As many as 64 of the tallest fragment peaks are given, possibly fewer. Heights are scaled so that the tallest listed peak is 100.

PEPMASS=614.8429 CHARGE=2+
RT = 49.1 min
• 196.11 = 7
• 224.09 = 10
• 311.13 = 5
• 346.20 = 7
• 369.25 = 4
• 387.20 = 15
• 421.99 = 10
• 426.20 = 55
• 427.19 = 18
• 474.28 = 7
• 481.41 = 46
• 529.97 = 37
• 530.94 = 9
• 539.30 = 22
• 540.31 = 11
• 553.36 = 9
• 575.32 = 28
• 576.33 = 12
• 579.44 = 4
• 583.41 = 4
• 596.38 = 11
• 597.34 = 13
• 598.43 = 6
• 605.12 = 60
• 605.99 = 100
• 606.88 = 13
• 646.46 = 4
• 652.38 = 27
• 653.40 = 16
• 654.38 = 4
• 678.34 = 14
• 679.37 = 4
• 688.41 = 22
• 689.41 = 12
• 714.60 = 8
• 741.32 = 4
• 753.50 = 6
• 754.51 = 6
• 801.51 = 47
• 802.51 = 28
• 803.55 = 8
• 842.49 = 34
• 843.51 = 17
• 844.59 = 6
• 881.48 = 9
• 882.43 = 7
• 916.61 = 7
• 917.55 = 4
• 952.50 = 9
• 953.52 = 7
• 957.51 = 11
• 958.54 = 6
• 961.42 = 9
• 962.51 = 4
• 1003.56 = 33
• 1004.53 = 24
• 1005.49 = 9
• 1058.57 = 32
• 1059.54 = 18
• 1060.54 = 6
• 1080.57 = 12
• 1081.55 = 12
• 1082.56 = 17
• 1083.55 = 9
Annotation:
b4-18: 369.25
b4: 387.20
y8^2: 421.99
y10^2: 529.97
y11^2: 579.44
b6: 583.41
precursor-18^2: 605.99
y6: 646.46
b7-18: 652.38
b8: 741.32
y8: 842.49
y8+i: 843.51
y9: 957.51
y9+i: 958.54
y10: 1058.57
y10+i: 1059.54
b11: 1082.56
b11+i: 1083.55
Best hit: AVTDPVSAELVK
Probability: 0.99
Elemental formula: C54H93N13O19
Monoisotopic mass: 1227.6711 Da
Precursor error: +0.1 ppm
Bond coverage: 7 of 11
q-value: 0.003
Stretches of unproven order: P5-V6, S7-A8, E9-V11

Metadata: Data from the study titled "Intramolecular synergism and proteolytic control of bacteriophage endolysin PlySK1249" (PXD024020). Species listed for the study: Streptococcus agalactiae FSL S3-026 and Streptococcus dysgalactiae subsp. equisimilis SK1249. The study examines how the multidomain architecture of the Streptococcus dysgalactiae phage endolysin PlySK1249 (amidase, LysM binding and CHAP endopeptidase domains) contributes to lysis and how host cell wall proteases cleave it. LC-MS/MS was used for three purposes: peptidoglycan digests from the full enzyme and truncated constructs, gel bands of proteolysed endolysin, and size-exclusion fractions of a cell wall protein extract, to identify the proteases. For digestion, trypsin was used. The fragment scans are low resolution (about ±0.5 m/z).